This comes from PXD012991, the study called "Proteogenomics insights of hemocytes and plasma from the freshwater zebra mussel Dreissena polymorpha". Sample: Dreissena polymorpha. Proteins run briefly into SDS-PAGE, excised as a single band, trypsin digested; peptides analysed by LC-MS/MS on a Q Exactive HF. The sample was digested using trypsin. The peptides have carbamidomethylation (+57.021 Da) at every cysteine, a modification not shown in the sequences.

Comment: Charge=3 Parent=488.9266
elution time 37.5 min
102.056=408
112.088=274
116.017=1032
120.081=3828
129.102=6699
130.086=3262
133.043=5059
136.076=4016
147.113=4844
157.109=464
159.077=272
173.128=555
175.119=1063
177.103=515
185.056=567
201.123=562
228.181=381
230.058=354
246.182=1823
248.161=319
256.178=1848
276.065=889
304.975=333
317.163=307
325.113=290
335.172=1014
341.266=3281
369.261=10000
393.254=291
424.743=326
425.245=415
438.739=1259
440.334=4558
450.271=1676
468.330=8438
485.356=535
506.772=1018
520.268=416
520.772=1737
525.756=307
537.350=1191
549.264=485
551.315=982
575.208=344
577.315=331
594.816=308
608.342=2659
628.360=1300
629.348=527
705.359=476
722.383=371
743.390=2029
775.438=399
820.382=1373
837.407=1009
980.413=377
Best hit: RVIVCDNGTGFVK (99%)
Modifications: only the fixed ones
Elemental formula: C63H105N19O19S
Calculated monoisotopic mass: 1463.7555 Da
Mass error: +1.7 ppm
Share of listed intensity explained: 76%
Backbone bonds with an ion: 11 of 12
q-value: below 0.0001
Species: Dreissena polymorpha
Ions assigned: Imm-R-17 (112.088) | b2-17^2+ (120.081) | y1-18 (129.102) | y1-17 (130.086) | Imm-C(cam) (133.043) | y1 (147.113) | internal GT (159.077) | a2 (228.181) | y2 (246.182) | b2 (256.178) | internal CD (276.065) | a3 (341.266) | b3 (369.261) | y3 (393.254) | a4 (440.334) | y4 (450.271) | b4 (468.330) | y5 (551.315) | y6 (608.342) | b5 (628.360) | y7-17 (705.359) | y7 (722.383) | b6 (743.390) | y8-17 (820.382) | y8 (837.407) | y9-17 (980.413)